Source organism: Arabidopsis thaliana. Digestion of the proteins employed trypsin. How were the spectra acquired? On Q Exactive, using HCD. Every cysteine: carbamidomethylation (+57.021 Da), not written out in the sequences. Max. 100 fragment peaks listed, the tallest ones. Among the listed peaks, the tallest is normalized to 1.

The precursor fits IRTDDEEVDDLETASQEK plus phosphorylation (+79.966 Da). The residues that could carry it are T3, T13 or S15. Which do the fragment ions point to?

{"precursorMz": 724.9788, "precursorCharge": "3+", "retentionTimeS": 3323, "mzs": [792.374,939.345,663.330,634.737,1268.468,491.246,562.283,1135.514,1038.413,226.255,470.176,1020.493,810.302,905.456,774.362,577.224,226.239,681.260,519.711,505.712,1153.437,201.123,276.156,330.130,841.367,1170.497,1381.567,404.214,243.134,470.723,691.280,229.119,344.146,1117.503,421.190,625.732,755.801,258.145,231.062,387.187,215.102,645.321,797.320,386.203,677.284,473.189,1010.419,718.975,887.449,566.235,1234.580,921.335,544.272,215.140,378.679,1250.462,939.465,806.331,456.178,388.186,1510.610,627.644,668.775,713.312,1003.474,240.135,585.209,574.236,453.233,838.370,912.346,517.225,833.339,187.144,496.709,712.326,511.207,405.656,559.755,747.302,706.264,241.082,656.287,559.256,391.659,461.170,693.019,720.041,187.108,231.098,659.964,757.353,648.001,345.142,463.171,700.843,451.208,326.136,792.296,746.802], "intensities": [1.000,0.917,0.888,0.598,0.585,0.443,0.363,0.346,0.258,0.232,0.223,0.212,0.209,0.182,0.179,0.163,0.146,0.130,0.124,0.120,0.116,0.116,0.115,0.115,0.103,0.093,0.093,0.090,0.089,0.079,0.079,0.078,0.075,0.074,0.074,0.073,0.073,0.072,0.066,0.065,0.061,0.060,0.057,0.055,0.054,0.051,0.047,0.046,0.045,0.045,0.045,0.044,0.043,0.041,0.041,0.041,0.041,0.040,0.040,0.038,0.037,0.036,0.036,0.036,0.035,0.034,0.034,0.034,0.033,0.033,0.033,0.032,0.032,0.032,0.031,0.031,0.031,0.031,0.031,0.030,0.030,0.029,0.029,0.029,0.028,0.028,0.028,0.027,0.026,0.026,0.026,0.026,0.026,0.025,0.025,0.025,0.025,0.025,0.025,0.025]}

It is on T3, making the peptide IRT(+79.97)DDEEVDDLETASQEK. Modification at T3 explains y6 at 663.330, y7 at 792.374 and b7 at 939.345; modification at T13 does not. Putting the modification on T3 matches y6 at 663.330, y7 at 792.374 and b7 at 939.345; putting it on S15 does not.

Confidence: 0.99
Matched peaks: {"y7": 792.374, "b7": 939.345, "y6": 663.330, "b10++": 634.737, "b10": 1268.468, "y4": 491.246, "y5": 562.283, "y10": 1135.514, "b8": 1038.413, "b7++": 470.176, "y9": 1020.493, "b6": 810.302, "y8": 905.456, "y7-H2O": 774.362, "b9++": 577.224, "b5": 681.260, "b8++": 519.711, "b9": 1153.437, "internal-EV-CO": 201.123, "y2": 276.156, "internal-VDD": 330.130, "b7-H3PO4": 841.367, "b10-H3PO4": 1170.497, "y3": 404.214, "internal-LE": 243.134, "b8-H3PO4++": 470.723, "b11++": 691.280, "internal-EV": 229.119, "internal-EVD": 344.146, "y10-H2O": 1117.503, "b7-H3PO4++": 421.190, "b10-H2O++": 625.732, "b12++": 755.801, "y2-H2O": 258.145, "internal-DD": 231.062, "y3-NH3": 387.187, "internal-VD": 215.102, "y6-H2O": 645.321, "b13-H2O++": 797.320, "y3-H2O": 386.203, "internal-DEEV": 473.189, "a8": 1010.419, "precursor-H2O+++": 718.975, "y8-H2O": 887.449, "b4": 566.235, "y11": 1234.580, "b7-H2O": 921.335, "y5-H2O": 544.272, "internal-LE-CO": 215.140, "b10-H2O": 1250.462, "b13++": 806.331, "internal-TASQ": 388.186, "y8++": 453.233, "b6-H3PO4": 712.326, "b6++": 405.656, "y10-H2O++ isotope": 559.755, "b12-H2O++ isotope": 747.302, "y10-H2O++": 559.256, "b7-H2O++": 461.170, "internal-VD-CO": 187.108, "internal-ET": 231.098, "internal-SQE": 345.142, "b3": 451.208, "internal-EVD-H2O": 326.136, "b6-H2O": 792.296, "b12-H2O++": 746.802}